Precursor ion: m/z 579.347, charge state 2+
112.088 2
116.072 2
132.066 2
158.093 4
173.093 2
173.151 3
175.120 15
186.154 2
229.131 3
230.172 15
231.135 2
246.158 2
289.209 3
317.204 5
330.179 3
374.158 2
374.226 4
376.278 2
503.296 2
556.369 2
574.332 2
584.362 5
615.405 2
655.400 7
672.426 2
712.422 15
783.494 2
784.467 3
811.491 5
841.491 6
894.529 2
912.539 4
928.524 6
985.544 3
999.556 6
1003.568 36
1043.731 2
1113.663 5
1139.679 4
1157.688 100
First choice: (tmt)-SGPLAGVTAR
Match confidence: secure
Runners-up: none
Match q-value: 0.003
Observed mass: 1156.679 Da
Explained peaks:
parent: 1157.688
y1: 175.120
b6: 712.422
tag ion: 230.172
b5: 655.400
y9: 841.491
b7: 811.491
b4: 584.362
b1: 317.204
b2: 374.226
b8: 912.539
y1-NH3: 158.093
y8: 784.467
y2-NH3: 229.131
y3-NH3: 330.179
a1: 289.209
y2: 246.158
a4: 556.369
a7: 783.494
Imm-R-NH3: 112.088
y6: 574.332
y5: 503.296
b8-H2O: 894.529

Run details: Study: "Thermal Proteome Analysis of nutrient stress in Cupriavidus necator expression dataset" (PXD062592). The sample was prepared from Cupriavidus necator H16. Experimental condition: strain: H16; material: cells. Proteolysis was carried out with trypsin. Measured on Q Exactive. The peak lists were processed by MaxQuant, which moves fragments of known charge to their 1+ m/z.